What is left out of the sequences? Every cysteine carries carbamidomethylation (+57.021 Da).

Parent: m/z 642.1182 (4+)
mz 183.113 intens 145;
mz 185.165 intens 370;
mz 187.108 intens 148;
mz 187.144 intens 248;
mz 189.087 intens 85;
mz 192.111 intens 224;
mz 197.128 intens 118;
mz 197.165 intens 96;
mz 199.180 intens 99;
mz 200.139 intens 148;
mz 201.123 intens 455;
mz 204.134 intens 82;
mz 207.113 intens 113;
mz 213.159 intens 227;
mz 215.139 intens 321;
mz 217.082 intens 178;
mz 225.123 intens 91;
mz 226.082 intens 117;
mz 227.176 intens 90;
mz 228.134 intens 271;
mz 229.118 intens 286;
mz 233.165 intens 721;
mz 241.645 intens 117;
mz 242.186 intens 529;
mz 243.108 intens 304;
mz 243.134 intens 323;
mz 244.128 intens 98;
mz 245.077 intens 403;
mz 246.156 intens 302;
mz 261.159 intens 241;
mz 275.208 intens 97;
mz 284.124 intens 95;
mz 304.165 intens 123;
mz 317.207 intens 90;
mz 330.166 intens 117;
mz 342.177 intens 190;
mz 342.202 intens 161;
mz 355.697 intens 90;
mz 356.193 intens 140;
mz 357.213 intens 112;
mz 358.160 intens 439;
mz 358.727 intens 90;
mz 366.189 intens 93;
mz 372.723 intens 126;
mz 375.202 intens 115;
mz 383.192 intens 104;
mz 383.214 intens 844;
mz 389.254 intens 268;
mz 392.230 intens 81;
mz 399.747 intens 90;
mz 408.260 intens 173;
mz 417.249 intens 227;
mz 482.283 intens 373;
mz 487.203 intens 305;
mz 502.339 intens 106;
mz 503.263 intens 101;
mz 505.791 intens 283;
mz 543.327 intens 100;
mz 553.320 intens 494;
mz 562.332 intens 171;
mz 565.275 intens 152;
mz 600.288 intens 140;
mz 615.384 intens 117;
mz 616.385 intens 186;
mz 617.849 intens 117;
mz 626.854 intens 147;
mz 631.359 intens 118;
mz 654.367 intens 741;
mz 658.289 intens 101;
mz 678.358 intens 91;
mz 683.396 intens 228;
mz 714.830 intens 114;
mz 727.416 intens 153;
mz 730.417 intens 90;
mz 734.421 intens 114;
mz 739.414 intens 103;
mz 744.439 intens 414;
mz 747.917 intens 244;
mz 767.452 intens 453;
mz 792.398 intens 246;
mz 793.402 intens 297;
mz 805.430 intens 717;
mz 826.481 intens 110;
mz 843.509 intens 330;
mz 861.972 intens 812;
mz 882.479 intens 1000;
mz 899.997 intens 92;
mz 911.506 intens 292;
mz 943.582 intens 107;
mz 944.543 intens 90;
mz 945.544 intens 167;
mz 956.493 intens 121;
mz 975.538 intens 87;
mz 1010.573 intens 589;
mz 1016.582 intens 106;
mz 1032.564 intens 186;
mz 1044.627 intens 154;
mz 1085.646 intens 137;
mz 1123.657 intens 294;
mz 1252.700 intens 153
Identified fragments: 246.156 (y2 +AR); 383.214 (y3 +H); 192.111 (y3++); 482.283 (y4 +V); 241.645 (y4++); 553.320 (y5 +A); 654.367 (y6 +T); 767.452 (y7 +I); 882.479 (y8 +D); 1010.573 (y9 +K); 505.791 (y9++); 1123.657 (y10 +L); 562.332 (y10++); 1252.700 (y11 +E); 626.854 (y11++); 683.396 (y12++ +L); 747.917 (y13++ +E); 805.430 (y14++ +D); 861.972 (y15++ +I); 911.506 (y16++ +V); 975.538 (y17++ +Q); 1032.564 (y18++ +N); 242.186 (b2 +IK); 389.254 (b3 +F); 502.339 (b4 +L); 616.385 (b5 +N); 744.439 (b6 +Q); 372.723 (b6++); 843.509 (b7 +V); 899.997 (b15++); 366.189 (y3-NH3); 617.849 (y11-H2O++); 727.416 (b6-NH3); 826.481 (b7-NH3); 185.165 (int. VI-CO); 187.144 (int. IT-CO); 197.128 (int. IT-H2O); 200.139 (int. LN-CO); 201.123 (int. ID-CO); 213.159 (int. VI); 215.139 (int. IT); 217.082 (int. DE-CO); 225.123 (int. EL-H2O); 228.134 (int. LN); 229.118 (int. ID); 233.165 (int. FL-CO); 243.108 (int. NQ); 243.134 (int. EL); 244.128 (int. KD); 245.077 (int. DE); 261.159 (int. FL); 330.166 (int. DIT); 342.177 (int. NQV); 356.193 (int. LNQ); 357.213 (int. LKD); 358.160 (int. IDE); 375.202 (int. FLN); 487.203 (int. DELE); 503.263 (int. FLNQ)
Peptide call: IKFLNQVIDELELKDITAVHAR
Certainty: very strong, 99%
Monoisotopic mass: 2564.4326 Da | Precursor error: +4.3 ppm | Share of listed intensity explained: 78% | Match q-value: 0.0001 | Protein's organism: Roseburia intestinalis | Order not shown by the fragments: I1-K2, A21-R22

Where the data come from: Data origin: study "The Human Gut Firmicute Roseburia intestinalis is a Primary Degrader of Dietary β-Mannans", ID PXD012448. The sample comes from Roseburia intestinalis L1-82. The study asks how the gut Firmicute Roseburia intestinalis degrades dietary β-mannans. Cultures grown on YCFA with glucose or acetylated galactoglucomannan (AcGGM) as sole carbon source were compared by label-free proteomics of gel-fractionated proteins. Sample conditions: strain: L1-82; genome: PRJNA30005; medium: YCFA with 0.5% glucose; time: mid-exponential phase. Peptides were produced with trypsin as the protease. Instrument: Q Exactive (fragmentation by HCD).